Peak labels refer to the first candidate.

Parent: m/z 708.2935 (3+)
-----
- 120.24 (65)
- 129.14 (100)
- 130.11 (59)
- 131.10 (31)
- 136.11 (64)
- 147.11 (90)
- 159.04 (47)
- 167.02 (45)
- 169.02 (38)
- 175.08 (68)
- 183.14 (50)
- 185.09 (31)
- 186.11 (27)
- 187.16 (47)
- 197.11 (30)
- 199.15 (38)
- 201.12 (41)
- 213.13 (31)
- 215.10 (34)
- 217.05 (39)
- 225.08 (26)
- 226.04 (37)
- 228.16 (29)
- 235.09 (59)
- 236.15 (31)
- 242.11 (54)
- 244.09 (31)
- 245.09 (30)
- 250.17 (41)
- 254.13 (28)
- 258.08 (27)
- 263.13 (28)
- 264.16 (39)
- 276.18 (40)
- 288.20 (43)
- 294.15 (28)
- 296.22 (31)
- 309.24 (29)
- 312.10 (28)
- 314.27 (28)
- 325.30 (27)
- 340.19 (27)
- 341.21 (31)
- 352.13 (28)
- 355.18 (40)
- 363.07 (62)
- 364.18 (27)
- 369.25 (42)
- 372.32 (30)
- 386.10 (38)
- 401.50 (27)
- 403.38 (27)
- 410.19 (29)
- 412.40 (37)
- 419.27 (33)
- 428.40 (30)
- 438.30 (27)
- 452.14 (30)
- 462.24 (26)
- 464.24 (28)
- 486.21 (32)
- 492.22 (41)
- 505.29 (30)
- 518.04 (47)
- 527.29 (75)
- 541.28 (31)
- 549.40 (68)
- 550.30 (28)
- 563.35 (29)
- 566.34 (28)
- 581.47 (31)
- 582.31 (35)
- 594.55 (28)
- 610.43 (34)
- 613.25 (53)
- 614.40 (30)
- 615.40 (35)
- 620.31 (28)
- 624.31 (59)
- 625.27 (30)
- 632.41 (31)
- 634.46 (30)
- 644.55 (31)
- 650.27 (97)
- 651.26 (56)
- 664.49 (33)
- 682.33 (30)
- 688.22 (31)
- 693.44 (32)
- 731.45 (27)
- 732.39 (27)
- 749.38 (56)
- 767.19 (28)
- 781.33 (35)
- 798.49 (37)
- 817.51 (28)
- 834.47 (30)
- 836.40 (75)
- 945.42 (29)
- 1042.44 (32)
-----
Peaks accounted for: 129.14 y1-18; 147.11 y1; 276.18 y2; 363.07 y3; 464.24 b8-98^2; 492.22 y4; 541.28 b5-98; 644.55 b10^2; 650.27 y6; 688.22 b11^2 or b12-98^2; 731.45 y7-18; 749.38 y7; 836.40 y8
Candidate: [Acetyl]-GFKS[Phospho]PPC[Carbamidomethyl]EDFSVTGESEK, high
Mass error: -0.7 ppm | Intensity explained: 18% | Bonds covered: 7 of 17 | From protein: Microtubule-associated protein 1A (Map1a, Q9QYR6)

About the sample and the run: The sample material stems from Mus musculus. The peptides were measured on Orbitrap Fusion Lumos. Fragment masses are of low resolution, good to about 0.5 m/z.